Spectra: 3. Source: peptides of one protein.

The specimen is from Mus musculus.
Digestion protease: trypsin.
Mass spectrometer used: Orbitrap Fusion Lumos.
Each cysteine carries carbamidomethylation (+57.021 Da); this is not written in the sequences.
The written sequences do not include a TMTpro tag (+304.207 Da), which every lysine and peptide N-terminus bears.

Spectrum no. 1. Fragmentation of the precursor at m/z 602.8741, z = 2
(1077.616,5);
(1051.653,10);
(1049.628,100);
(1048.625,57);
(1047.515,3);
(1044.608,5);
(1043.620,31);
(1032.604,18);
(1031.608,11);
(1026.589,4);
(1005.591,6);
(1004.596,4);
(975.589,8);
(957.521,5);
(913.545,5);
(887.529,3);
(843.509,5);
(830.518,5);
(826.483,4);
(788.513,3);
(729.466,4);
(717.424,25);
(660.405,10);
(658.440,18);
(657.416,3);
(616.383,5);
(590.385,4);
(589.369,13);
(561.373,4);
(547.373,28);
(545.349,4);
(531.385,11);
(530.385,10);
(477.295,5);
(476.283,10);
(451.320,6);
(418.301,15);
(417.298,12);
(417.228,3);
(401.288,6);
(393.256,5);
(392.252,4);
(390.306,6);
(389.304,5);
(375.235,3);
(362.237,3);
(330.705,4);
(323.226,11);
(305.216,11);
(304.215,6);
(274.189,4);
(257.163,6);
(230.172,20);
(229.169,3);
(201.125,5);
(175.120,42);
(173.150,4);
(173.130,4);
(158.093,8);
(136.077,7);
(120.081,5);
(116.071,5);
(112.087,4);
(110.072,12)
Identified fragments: 175.120 = y1, 274.189 = y2, 375.235 = y3, 545.349 = y5, 616.383 = y6, 729.466 = y7, 843.509 = y8, 362.237 = b1, 476.283 = b2, 589.369 = b3, 660.405 = b4, 717.424 = b5, 830.518 = b6, 158.093 = y1-NH3, 257.163 = y2-NH3, 826.483 = y8-NH3, 913.545 = b7-H2O, 561.373 = a3, 112.087 = Imm-R-NH3, 305.216 = tag ion
Putative peptide: GNLAGLTVR (99%)

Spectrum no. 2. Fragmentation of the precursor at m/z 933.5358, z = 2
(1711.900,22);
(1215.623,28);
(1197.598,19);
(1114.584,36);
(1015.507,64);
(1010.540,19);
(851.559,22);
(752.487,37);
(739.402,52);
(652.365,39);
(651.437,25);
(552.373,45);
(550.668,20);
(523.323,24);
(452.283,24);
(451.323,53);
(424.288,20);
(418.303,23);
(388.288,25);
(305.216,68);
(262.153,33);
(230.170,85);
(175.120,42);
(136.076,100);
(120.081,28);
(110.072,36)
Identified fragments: 451.323 = y1, 552.373 = y2, 651.437 = y3, 752.487 = y4, 851.559 = y5, 452.283 = b1, 523.323 = b2, 652.365 = b3, 739.402 = b4, 1015.507 = b6, 1114.584 = b7, 1215.623 = b8, 1197.598 = b8-H2O, 424.288 = a1, 120.081 = Imm-F, 305.216 = tag ion
Putative peptide: FAESFEVTVTK (99%)

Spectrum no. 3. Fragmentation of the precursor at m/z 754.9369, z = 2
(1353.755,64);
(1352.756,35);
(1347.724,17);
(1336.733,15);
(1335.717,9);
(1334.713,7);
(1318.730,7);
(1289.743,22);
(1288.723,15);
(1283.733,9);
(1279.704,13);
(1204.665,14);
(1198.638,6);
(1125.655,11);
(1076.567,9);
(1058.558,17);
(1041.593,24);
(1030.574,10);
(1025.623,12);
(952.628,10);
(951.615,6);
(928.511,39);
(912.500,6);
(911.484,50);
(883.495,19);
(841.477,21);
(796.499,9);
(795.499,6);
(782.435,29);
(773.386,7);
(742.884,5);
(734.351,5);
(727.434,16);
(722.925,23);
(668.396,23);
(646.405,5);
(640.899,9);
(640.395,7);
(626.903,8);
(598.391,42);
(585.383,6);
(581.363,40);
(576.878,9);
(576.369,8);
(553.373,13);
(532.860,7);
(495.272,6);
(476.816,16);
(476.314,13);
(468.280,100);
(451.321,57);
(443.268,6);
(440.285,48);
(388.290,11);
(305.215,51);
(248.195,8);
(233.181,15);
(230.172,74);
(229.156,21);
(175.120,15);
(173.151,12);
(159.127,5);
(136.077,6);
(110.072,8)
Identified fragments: 451.321 = y1, 598.391 = y2, 727.434 = y3, 841.477 = y4, 928.511 = y5, 1041.593 = y6, 468.280 = b1, 581.363 = b2, 668.396 = b3, 782.435 = b4, 911.484 = b5, 1058.558 = b6, 440.285 = a1, 553.373 = a2, 640.395 = a3, 136.077 = Imm-Y, 305.215 = tag ion
Putative peptide: YLSNEFK (99%)

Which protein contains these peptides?
Calsyntenin-1 (Clstn1, Q9EPL2).

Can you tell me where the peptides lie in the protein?
FAESFEVTVTK (70-80), GNLAGLTVR (537-545), YLSNEFK (801-807).

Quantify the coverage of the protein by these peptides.
27 of 979 residues (3%).